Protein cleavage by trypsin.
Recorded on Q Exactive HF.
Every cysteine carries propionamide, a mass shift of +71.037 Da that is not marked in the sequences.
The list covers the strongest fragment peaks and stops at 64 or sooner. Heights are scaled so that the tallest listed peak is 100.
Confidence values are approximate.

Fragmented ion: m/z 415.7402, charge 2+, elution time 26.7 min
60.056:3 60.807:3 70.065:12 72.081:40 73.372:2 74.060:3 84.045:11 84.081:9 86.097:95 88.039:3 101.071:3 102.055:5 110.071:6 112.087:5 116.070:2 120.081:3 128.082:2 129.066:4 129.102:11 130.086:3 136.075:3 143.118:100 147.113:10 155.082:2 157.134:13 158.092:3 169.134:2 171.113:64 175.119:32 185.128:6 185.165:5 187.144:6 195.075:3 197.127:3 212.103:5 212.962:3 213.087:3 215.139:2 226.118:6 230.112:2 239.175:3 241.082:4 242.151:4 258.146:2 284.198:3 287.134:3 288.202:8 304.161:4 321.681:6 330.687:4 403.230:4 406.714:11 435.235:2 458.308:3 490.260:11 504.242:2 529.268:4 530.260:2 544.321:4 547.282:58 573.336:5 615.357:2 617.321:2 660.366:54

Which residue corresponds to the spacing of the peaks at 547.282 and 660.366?
Subtraction gives 113.084, which matches the residue mass of leucine or isoleucine (L/I) (113.084).

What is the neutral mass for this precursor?
Applying (m/z − 1.00728) × 2 yields 829.466 Da.

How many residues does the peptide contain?
It contains 8 residues.

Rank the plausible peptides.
{"AVLGSVER": "99%"}

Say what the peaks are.
a2	143.118
L/I immonium	86.097
b2	171.113
y5	547.282
y6	660.366
V immonium	72.081
y1	175.119
y4	490.260
E-18 immonium	84.045
y6-18^2+	321.681
R-17 immonium	112.087
E immonium	102.055
y5-18	529.268
y6^2+	330.687
y2	304.161
y3	403.230
y1-17	158.092
b3	284.198
y2-17	287.134
y5-17	530.260
internal LGS	258.146

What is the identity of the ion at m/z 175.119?
m/z 175.119: y1, the last residue (R), charge 1+.